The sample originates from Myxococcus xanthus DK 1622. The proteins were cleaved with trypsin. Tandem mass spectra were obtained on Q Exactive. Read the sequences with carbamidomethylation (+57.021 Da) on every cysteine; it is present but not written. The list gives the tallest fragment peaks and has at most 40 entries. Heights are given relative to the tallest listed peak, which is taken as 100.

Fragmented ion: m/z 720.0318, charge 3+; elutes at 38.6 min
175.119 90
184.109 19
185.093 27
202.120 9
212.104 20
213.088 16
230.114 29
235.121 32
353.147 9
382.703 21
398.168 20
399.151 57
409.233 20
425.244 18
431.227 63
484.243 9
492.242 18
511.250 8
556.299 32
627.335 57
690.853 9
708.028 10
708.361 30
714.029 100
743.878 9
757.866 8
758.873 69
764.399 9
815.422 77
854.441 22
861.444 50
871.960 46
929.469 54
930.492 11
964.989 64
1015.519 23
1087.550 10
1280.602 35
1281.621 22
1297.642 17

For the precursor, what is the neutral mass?
First m/z − 1.00728, then × 3: 2157.074 Da.

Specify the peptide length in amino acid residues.
19 residues.

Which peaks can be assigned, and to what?
y1 = 175.119, y3 = 409.233, y4 = 556.299, y5 = 627.335, y6 = 764.399, y6²⁺ = 382.703, y7 = 861.444, y7²⁺ = 431.227, y9 = 1087.550, y13²⁺ = 758.873, y14²⁺ = 815.422, y15²⁺ = 871.960, y16²⁺ = 929.469, y17²⁺ = 964.989, y18²⁺ = 1015.519, b2 = 230.114, b12 = 1297.642, b2-H2O = 212.104, b2-NH3 = 213.088, b4-H2O = 398.168, b4-NH3 = 399.151, b5-H2O = 511.250, b12-NH3 = 1280.602, b14-NH3²⁺ = 757.866, a2 = 202.120, precursor-H2O³⁺ = 714.029, int PH = 235.121

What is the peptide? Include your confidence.
QTADLLSGREPEPHAFPHR
Estimated confidence: 0.99

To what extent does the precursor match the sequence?
From the calculated m/z, 720.0311, an error of +0.9 ppm follows.

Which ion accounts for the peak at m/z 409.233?
m/z 409.233 is due to y3, that is, the last 3 residues (PHR), charge 1+.

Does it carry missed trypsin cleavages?
1; cleavage was missed after R9.